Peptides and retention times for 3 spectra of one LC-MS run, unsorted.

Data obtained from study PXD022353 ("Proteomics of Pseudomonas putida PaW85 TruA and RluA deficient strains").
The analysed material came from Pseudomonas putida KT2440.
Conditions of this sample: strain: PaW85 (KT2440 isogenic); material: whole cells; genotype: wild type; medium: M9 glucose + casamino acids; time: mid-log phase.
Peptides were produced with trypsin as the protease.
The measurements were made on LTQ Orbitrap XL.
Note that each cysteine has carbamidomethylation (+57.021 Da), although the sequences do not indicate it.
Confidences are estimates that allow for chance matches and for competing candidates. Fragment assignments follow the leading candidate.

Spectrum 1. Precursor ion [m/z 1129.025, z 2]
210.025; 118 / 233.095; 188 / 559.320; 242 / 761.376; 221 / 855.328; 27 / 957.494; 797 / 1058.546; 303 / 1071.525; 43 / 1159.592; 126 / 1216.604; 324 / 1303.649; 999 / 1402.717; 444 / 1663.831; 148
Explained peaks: y5 (559.320) | y7 (761.376) | y9 (957.494) | y10 (1058.546) | y11 (1159.592) | y12 (1216.604) | y13 (1303.649) | y14 (1402.717) | y16 (1663.831) | b2 (233.095) | b7 (855.328)
Peptide call: TMMTENFVSGTTPVSDNANLK [firm, 99%]
Elution time: 146.0 minutes

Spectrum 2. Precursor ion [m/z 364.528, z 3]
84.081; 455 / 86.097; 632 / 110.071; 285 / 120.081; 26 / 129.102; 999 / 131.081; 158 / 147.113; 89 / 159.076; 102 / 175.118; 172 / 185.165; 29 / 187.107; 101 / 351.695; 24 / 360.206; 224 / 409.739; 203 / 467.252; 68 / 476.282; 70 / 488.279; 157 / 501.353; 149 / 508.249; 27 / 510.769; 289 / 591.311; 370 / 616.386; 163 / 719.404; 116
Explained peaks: y1 (175.118) | y4 (476.282) | y5 (591.311) | y6 (719.404) | y6++ (360.206) | y7++ (409.739) | y8++ (467.252) | y9++ (510.769) | b2 (159.076) | y6-NH3++ (351.695) | a2 (131.081) | imm(K-NH3) (84.081) | imm(L/I) (86.097)
Peptide call: ASDVKDTSLR [firm, 99%]
Elution time: 35.2 minutes

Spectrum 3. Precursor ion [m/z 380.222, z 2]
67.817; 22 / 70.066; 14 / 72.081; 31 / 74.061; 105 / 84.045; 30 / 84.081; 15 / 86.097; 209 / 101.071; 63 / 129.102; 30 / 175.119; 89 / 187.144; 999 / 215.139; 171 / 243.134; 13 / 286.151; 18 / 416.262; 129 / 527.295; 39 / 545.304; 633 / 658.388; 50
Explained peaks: y1 (175.119) | y4 (416.262) | y5 (545.304) | y6 (658.388) | b2 (215.139) | y3-NH3 (286.151) | y5-H2O (527.295) | a1 (74.061) | a2 (187.144) | int(LE) (243.134) | imm(E-H2O) (84.045) | imm(L/I) (86.097)
Peptide call: TLEIAGR [firm, 98%]
Elution time: 55.5 minutes